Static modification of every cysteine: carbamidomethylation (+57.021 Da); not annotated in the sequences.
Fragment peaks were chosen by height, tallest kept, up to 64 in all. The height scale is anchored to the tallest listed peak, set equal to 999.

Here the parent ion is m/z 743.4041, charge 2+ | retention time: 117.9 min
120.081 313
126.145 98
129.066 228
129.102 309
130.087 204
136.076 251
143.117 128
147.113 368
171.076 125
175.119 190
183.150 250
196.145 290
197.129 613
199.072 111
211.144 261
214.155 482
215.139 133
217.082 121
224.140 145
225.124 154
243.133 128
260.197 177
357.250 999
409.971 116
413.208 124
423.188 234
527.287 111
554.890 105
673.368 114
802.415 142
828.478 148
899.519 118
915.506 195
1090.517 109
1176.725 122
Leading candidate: QIESLIECGVPLK
How sure: 0.99
Modifications: only the fixed ones
Formula: C65H112N16O21S
Monoisotopic mass: 1484.7909 Da
Precursor mass error: +1.9 ppm
Share of listed intensity explained: 43%
Protein match: DNA 3'-5' helicase (PMI2477, B4EWU4)
Residues: 584-596
Species: Proteus mirabilis
Neutral mass: 1484.794 Da
Order taken from the database: Q1-L5, C8-V10
Ions assigned: 357.250 is y3 | 214.155 is a2 | 147.113 is y1 | 129.102 is y1-H2O | 130.087 is y1-NH3 | 915.506 is y8 | 260.197 is y2 | 225.124 is b2-NH3 | 224.140 is b2-H2O | 802.415 is y7 | 673.368 is y6

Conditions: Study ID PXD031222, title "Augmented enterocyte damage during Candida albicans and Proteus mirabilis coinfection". Organisms in this study: Candida albicans and Proteus mirabilis HI4320. Experimental condition: strain: HI4320; medium: KBM cell culture medium; treatment: none (unconditioned medium); time: 5 h. Peptides were produced with trypsin as the protease. Instrument: Q Exactive HF.